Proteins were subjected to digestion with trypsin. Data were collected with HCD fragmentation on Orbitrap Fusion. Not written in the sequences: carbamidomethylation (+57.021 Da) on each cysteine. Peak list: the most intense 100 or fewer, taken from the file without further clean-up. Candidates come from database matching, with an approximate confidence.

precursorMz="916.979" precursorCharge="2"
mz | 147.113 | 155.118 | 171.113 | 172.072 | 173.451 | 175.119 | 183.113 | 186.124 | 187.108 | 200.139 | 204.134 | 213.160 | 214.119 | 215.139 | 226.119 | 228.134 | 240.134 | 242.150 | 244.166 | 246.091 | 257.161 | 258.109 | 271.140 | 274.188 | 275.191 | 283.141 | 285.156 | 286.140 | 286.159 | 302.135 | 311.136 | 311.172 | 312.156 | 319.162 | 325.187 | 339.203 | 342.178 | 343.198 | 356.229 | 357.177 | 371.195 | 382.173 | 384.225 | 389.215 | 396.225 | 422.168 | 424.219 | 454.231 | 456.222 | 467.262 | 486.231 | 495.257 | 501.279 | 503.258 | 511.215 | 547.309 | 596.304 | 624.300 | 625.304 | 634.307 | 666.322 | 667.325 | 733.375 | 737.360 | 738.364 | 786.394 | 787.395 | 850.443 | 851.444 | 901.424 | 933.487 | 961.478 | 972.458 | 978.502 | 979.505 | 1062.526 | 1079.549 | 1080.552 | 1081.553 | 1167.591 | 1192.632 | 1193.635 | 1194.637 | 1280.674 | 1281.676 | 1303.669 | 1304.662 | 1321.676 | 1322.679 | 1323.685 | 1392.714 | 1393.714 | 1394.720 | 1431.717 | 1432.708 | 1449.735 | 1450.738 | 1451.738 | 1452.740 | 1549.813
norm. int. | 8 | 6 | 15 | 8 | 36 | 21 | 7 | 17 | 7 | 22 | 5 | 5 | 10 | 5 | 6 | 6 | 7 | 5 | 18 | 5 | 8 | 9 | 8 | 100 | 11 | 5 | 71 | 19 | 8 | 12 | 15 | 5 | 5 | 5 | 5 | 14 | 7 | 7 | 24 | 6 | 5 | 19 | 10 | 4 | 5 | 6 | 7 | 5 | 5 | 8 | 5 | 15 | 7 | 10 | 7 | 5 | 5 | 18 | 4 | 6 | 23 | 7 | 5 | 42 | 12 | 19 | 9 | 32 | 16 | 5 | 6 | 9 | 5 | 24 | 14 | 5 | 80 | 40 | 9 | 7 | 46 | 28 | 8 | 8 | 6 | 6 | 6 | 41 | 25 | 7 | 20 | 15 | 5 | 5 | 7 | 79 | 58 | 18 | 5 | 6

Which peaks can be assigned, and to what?
175.119 -> y1 | 274.188 -> y2 | 389.215 -> y3 | 503.258 -> y4 | 666.322 -> y5 | 737.360 -> y6 | 850.443 -> y7 | 978.502 -> y8 | 1079.549 -> y9 | 1192.632 -> y10 | 1321.676 -> y11 | 1392.714 -> y12 | 1449.735 -> y13 | 171.113 -> b2 | 285.156 -> b3 | 384.225 -> b4 | 486.231 -> y4-NH3 | 961.478 -> y8-NH3 | 1062.526 -> y9-NH3 | 1303.669 -> y11-H2O | 1431.717 -> y13-H2O | 1432.708 -> y13-NH3 | 424.219 -> b5-NH3 | 495.257 -> b6-NH3 | 624.300 -> b7-NH3 | 257.161 -> a3 | 356.229 -> a4 | 172.072 -> int(GN) | 186.124 -> int(NV-CO) | 214.119 -> int(NV) | 215.139 -> int(IT) | 228.134 -> int(VGA) | 242.150 -> int(QL) | 258.109 -> int(GAE) | 271.140 -> int(GNV) | 325.187 -> int(ITQ-H2O) | 342.178 -> int(NVGA) | 343.198 -> int(ITQ) | 357.177 -> int(VGAE) | 371.195 -> int(GAEI) | 275.191 -> y2+i | 286.159 -> b3+i | 625.304 -> b7-NH3+i | 667.325 -> y5+i | 738.364 -> y6+i | 851.444 -> y7+i | 979.505 -> y8+i | 1080.552 -> y9+i | 1081.553 -> y9+2i | 1193.635 -> y10+i | 1194.637 -> y10+2i | 1304.662 -> y11-H2O+i | 1322.679 -> y11+i | 1323.685 -> y11+2i | 1393.714 -> y12+i | 1394.720 -> y12+2i | 1450.738 -> y13+i | 1451.738 -> y13+2i | 1452.740 -> y13+3i

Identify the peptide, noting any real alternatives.
LGNVGAEITQLAYNDVR 0.99

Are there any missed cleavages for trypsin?
No missed cleavages.

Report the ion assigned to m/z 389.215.
The peak at m/z 389.215 is y3: the last 3 residues (DVR), charge 1+.

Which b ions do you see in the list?
b2, b3 and b4.

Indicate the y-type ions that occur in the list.
y1, y2, y3, y4, y5, y6, y7, y8, y9, y10, y11, y12 and y13.